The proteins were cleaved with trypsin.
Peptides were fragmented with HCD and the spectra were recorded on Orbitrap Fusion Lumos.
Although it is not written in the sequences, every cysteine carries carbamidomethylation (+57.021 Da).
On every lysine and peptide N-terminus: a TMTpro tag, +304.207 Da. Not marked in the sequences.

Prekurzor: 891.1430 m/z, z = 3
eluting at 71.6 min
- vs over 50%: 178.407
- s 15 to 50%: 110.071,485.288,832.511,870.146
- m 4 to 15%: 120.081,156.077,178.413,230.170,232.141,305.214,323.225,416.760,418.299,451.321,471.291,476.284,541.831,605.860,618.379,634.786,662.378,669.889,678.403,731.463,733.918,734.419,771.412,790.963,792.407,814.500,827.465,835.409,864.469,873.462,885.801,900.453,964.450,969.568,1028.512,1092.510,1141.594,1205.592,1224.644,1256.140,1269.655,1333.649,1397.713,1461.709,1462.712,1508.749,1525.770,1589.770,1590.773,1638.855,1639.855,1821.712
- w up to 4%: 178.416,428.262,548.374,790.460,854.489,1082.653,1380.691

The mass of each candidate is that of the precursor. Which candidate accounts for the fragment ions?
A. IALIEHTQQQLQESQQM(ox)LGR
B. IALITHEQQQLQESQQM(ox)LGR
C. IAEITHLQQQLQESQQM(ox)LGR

C, that is, IAEITHLQQQLQESQQM(ox)LGR.

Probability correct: 99%
Annotation: 110.071 [imm H]; 232.141 [y2+]; 305.214 [intact tag]; 418.299 [b1+]; 428.262 [y4-CH4SO+]; 476.284 [b6-H2O++]; 485.288 [b6++]; 541.831 [b7++]; 605.860 [b8++]; 618.379 [b3+]; 669.889 [b9++]; 731.463 [b4+]; 733.918 [b10++]; 734.419 [b10++ isotope]; 771.412 [y7-CH4SO+]; 790.460 [b11++]; 790.963 [b11++ isotope]; 814.500 [b5-H2O+]; 832.511 [b5+]; 835.409 [y7+]; 854.489 [b12++]; 900.453 [y8-CH4SO+]; 964.450 [y8+]; 969.568 [b6+]; 1028.512 [y9-CH4SO+]; 1082.653 [b7+]; 1092.510 [y9+]; 1141.594 [y10-CH4SO+]; 1205.592 [y10+]; 1269.655 [y11-CH4SO+]; 1333.649 [y11+]; 1397.713 [y12-CH4SO+]; 1461.709 [y12+]; 1462.712 [y12+ isotope]; 1525.770 [y13-CH4SO+]; 1589.770 [y13+]; 1590.773 [y13+ isotope]; 1638.855 [y14-CH4SO+]; 1639.855 [y14-CH4SO+ isotope]